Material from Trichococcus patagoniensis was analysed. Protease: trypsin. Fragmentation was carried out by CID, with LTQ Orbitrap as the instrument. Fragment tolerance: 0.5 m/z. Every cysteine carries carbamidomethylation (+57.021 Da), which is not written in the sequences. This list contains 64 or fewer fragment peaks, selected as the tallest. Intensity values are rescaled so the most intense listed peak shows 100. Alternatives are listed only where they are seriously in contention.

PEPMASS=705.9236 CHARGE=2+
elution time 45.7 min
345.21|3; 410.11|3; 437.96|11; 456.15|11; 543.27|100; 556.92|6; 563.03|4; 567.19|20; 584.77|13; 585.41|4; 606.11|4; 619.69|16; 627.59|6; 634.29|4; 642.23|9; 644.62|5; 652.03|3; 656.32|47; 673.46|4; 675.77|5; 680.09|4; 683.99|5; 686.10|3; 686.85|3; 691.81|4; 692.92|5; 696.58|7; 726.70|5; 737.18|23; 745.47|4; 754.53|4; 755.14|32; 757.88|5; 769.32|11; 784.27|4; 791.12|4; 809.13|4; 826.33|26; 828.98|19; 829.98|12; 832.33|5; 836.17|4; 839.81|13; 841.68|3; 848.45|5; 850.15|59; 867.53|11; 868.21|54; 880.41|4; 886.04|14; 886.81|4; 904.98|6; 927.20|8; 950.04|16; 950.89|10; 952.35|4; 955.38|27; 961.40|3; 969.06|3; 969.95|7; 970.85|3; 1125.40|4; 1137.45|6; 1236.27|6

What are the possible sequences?
1. ATLGLEGLLPTAVR: 0.99

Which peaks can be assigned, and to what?
345.21 → y3
456.15 → b5
543.27 → y5
567.19 → b6-H2O
619.69 → y12++
642.23 → b7
656.32 → y6
737.18 → b8-H2O
755.14 → b8
769.32 → y7
826.33 → y8
868.21 → b9
955.38 → y9
1137.45 → b12

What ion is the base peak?
That peak, m/z 543.27, is y5: the last 5 residues (PTAVR), charge 1+.

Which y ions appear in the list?
y3, y5, y6, y7, y8, y9 and y12.

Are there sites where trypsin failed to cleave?
There are none.

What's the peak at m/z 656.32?
What appears at m/z 656.32 is y6, namely the last 6 residues (LPTAVR), charge 1+.